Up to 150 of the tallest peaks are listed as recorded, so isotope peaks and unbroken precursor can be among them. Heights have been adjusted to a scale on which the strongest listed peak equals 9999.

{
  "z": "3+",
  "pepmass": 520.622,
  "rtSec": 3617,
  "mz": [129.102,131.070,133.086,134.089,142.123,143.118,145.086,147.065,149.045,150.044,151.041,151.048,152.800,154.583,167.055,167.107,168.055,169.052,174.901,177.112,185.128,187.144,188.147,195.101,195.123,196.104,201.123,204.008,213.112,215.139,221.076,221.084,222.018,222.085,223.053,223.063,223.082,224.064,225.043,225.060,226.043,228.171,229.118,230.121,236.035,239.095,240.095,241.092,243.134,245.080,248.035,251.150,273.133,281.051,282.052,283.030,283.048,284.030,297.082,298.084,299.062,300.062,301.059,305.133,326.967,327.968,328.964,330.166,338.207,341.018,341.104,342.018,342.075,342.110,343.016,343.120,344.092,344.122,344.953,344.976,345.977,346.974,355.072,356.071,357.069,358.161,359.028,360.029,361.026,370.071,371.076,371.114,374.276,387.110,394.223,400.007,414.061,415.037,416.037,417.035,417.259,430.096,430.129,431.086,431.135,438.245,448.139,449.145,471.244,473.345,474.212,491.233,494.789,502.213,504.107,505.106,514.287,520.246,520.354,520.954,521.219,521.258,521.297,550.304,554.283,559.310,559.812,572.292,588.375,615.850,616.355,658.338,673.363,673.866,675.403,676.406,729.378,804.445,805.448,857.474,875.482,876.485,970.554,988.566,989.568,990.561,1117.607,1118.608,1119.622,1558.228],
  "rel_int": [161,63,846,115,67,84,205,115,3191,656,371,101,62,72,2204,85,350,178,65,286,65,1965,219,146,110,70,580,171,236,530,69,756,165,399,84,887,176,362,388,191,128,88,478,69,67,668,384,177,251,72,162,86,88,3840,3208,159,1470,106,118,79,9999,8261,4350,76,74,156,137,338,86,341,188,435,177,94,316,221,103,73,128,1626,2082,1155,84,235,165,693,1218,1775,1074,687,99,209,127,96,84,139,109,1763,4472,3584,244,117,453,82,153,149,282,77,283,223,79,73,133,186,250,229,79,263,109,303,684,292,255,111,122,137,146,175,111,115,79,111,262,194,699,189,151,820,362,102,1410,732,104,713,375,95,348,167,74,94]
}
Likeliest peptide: TLDLEIAESDVKVK
Posterior probability: 0.90
Modified residues: none
Monoisotopic mass: 1558.8454 Da
Explained intensity: 13%
Precursor neutral mass: 1558.844 Da
Order not shown by the fragments: T1-L2, K12-K14
Marked peaks: 129.102 (y_1-H2O), 187.144 (a_2), 188.147 (a_2 iso1), 215.139 (b_2), 228.171 (y_2-H2O), 330.166 (b_3), 338.207 (y_6++), 374.276 (y_3), 438.245 (y_8++), 473.345 (y_4), 494.789 (y_9++), 550.304 (y_10-H2O++), 554.283 (b_5-H2O), 559.310 (y_10++), 559.812 (y_10++ iso1), 572.292 (b_5), 588.375 (y_5), 615.850 (y_11++), 616.355 (y_11++ iso1), 673.363 (y_12++), 673.866 (y_12++ iso1), 675.403 (y_6), 676.406 (y_6 iso1), 804.445 (y_7), 805.448 (y_7 iso1), 857.474 (y_8-H2O), 875.482 (y_8), 876.485 (y_8 iso1), 970.554 (y_9-H2O), 988.566 (y_9), 989.568 (y_9 iso1), 1117.607 (y_10), 1118.608 (y_10 iso1)

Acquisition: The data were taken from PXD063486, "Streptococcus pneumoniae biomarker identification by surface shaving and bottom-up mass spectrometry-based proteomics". Origin (species): Streptococcus pneumoniae. Sample conditions: strain: CCUG 17113; material: intact cells (surface-shaved peptides); medium: Columbia agar with 5% horse blood; time: 18 h (stationary phase); extract: trypsin surface shaving; method: Orbitrap Fusion Lumos, DDA. Digested with trypsin.